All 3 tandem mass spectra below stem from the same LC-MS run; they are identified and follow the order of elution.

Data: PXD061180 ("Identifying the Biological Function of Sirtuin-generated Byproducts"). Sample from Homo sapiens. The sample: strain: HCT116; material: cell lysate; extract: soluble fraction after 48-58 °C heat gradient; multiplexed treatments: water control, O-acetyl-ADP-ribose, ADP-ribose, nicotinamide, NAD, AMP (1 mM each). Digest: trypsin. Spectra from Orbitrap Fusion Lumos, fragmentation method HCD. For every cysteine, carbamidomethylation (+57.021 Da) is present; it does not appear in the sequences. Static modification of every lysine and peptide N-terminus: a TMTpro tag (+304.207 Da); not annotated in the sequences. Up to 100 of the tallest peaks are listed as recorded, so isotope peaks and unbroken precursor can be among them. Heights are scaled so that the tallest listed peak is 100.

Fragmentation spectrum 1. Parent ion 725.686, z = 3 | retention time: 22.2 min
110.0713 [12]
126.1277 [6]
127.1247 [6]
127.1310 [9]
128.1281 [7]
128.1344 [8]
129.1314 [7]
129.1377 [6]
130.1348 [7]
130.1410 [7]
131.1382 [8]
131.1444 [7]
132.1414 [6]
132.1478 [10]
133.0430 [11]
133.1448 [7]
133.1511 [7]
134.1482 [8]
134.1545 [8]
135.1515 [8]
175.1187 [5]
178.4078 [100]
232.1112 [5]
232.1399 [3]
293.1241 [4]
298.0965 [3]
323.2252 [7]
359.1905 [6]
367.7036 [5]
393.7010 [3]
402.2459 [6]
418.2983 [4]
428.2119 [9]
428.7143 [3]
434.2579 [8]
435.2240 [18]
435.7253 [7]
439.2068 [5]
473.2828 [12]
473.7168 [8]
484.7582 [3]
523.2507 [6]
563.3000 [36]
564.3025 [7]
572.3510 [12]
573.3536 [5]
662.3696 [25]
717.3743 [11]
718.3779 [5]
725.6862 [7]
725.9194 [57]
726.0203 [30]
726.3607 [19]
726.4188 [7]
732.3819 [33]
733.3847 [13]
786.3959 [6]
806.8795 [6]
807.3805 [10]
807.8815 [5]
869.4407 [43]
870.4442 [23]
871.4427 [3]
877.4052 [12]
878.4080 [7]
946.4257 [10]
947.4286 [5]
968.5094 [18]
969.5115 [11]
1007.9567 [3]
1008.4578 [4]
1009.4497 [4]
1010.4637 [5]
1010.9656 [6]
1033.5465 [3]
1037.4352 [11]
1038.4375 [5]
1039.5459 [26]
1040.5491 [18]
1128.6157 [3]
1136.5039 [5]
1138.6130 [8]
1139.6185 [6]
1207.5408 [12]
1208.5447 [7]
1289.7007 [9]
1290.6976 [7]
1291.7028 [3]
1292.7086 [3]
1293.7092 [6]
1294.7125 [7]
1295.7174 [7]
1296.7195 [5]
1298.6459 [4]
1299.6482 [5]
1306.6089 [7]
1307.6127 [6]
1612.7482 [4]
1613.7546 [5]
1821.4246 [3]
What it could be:
#1 EEPGCCVAVHCVAGLGR (99%)
Calculated monoisotopic mass: 2174.0356 Da
Matched peaks: 175.12: y1 +R | 232.14: y2 +G | 402.25: y4 +GL | 473.28: y5 +A | 572.35: y6 +V | 732.38: y7 +C | 869.44: y8 +H | 435.22: y8(2+) | 968.51: y9 +V | 484.76: y9(2+) | 1039.55: y10 +A | 1138.61: y11 +V | 1298.65: y12 +C | 1612.75: y15 +PGC | 806.88: y15(2+) | 434.26: b1 +E | 563.30: b2 +E | 717.37: b4 +PG | 877.41: b5 +C | 1037.44: b6 +C | 1136.50: b7 +V | 1207.54: b8 +A | 1306.61: b9 +V | 725.69: prec(3+) | 298.10: int HC | 110.07: H immonium | 133.04: C(cam) immonium | 126.13: reporter | 127.12: reporter | 127.13: reporter | 128.13: reporter | 128.13: reporter | 129.13: reporter | 129.14: reporter | 130.13: reporter | 130.14: reporter | 131.14: reporter | 131.14: reporter | 132.14: reporter | 132.15: reporter | 133.14: reporter | 133.15: reporter | 134.15: reporter | 134.15: reporter | 135.15: reporter | 435.73: y8(2+) iso1 | 564.30: b2 iso1 | 573.35: y6 iso1 | 718.38: b4 iso1 | 733.38: y7 iso1 | 807.38: y15(2+) iso1 | 807.88: y15(2+) iso2 | 870.44: y8 iso1 | 871.44: y8 iso2 | 878.41: b5 iso1 | 969.51: y9 iso1 | 1038.44: b6 iso1 | 1040.55: y10 iso1 | 1139.62: y11 iso1 | 1208.54: b8 iso1 | 1299.65: y12 iso1 | 1307.61: b9 iso1 | 1613.75: y15 iso1

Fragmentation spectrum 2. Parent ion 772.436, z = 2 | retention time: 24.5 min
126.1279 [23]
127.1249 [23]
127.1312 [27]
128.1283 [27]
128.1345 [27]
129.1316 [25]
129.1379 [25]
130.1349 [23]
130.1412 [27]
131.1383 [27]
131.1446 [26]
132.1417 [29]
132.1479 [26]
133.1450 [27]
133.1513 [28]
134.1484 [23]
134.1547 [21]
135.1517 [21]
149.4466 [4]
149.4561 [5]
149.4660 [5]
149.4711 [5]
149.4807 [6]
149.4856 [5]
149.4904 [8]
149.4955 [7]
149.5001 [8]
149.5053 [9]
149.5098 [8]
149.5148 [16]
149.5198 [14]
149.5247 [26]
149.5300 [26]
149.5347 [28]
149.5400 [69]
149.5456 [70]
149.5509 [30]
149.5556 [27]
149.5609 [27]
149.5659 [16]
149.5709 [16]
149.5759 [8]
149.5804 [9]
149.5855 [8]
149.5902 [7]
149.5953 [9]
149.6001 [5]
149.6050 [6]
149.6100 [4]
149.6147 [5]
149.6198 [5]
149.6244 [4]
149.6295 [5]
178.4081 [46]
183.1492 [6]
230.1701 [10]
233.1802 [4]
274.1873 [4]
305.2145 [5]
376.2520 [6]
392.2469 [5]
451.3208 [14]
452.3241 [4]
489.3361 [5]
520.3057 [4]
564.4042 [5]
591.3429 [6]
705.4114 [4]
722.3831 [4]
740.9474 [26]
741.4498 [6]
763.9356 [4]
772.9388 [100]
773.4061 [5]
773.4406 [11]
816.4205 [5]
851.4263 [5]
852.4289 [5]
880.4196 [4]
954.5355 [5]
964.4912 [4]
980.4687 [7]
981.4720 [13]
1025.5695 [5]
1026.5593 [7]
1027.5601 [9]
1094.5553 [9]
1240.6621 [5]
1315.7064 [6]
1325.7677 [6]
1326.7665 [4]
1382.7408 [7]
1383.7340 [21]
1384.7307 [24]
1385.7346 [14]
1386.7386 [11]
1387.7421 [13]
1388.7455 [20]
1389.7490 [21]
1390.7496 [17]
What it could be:
#1 SQAMEELK (90%)
Calculated monoisotopic mass: 1542.8573 Da
Matched peaks: 451.32: y1 +K | 564.40: y2 +L | 392.25: b1 +S | 520.31: b2 +Q | 591.34: b3 +A | 722.38: b4 +M | 851.43: b5 +E | 980.47: b6 +E | 305.21: whole tag | 126.13: reporter | 127.12: reporter | 127.13: reporter | 128.13: reporter | 128.13: reporter | 129.13: reporter | 129.14: reporter | 130.13: reporter | 130.14: reporter | 131.14: reporter | 131.14: reporter | 132.14: reporter | 132.15: reporter | 133.15: reporter | 133.15: reporter | 134.15: reporter | 134.15: reporter | 135.15: reporter | 452.32: y1 iso1 | 852.43: b5 iso1

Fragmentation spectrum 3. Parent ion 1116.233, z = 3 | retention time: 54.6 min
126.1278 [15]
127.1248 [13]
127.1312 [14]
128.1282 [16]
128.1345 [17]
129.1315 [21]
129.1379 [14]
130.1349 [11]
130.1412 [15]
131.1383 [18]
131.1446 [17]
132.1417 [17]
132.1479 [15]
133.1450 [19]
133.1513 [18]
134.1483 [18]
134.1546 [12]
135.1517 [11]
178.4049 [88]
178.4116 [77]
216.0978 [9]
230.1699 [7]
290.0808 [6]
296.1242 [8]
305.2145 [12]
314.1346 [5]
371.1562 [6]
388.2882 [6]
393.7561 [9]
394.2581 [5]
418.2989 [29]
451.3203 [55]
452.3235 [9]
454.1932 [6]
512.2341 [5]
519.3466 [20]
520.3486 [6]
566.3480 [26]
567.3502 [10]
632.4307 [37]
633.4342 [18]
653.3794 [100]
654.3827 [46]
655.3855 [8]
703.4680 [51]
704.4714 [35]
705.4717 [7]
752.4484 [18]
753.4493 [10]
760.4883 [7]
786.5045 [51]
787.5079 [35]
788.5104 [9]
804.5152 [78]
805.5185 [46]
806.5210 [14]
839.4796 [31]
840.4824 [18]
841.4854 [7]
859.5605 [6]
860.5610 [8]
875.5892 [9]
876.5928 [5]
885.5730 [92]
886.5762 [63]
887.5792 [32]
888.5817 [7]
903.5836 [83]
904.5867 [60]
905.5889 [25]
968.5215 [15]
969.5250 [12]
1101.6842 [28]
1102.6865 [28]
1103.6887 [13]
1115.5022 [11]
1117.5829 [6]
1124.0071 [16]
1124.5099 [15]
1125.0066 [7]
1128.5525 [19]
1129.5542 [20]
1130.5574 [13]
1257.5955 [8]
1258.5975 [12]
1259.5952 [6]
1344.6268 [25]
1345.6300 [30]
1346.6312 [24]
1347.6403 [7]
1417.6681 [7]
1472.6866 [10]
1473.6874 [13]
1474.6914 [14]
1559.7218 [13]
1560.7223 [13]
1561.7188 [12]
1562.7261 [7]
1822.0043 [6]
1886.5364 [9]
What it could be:
#1 LTLATVPTPSEGTNTSGASECESVSDK (99%)
Calculated monoisotopic mass: 3345.6743 Da
Matched peaks: 451.32: y1 +K | 566.35: y2 +D | 653.38: y3 +S | 752.45: y4 +V | 839.48: y5 +S | 968.52: y6 +E | 1128.55: y7 +C | 1257.60: y8 +E | 1344.63: y9 +S | 1472.69: y11 +GA | 1559.72: y12 +S | 418.30: b1 +L | 519.35: b2 +T | 632.43: b3 +L | 703.47: b4 +A | 804.52: b5 +T | 903.58: b6 +V | 1101.68: b8 +PT | 786.50: b5-H2O | 885.57: b6-H2O | 875.59: a6 | 216.10: int TN | 290.08: int EC | 296.12: int PSE-H2O | 314.13: int PSE | 371.16: int PSEG | 512.23: int PTPSE | 305.21: whole tag | 126.13: reporter | 127.12: reporter | 127.13: reporter | 128.13: reporter | 128.13: reporter | 129.13: reporter | 129.14: reporter | 130.13: reporter | 130.14: reporter | 131.14: reporter | 131.14: reporter | 132.14: reporter | 132.15: reporter | 133.15: reporter | 133.15: reporter | 134.15: reporter | 134.15: reporter | 135.15: reporter | 452.32: y1 iso1 | 520.35: b2 iso1 | 567.35: y2 iso1 | 633.43: b3 iso1 | 654.38: y3 iso1 | 655.39: y3 iso2 | 704.47: b4 iso1 | 705.47: b4 iso2 | 753.45: y4 iso1 | 787.51: b5-H2O iso1 | 788.51: b5-H2O iso2 | 805.52: b5 iso1 | 806.52: b5 iso2 | 840.48: y5 iso1 | 841.49: y5 iso2 | 876.59: a6 iso1 | 886.58: b6-H2O iso1 | 887.58: b6-H2O iso2 | 888.58: b6-H2O iso3 | 904.59: b6 iso1 | 905.59: b6 iso2 | 969.53: y6 iso1 | 1102.69: b8 iso1 | 1103.69: b8 iso2 | 1129.55: y7 iso1 | 1130.56: y7 iso2 | 1345.63: y9 iso1 | 1346.63: y9 iso2 | 1347.64: y9 iso3 | 1473.69: y11 iso1 | 1474.69: y11 iso2 | 1560.72: y12 iso1 | 1561.72: y12 iso2 | 1562.73: y12 iso3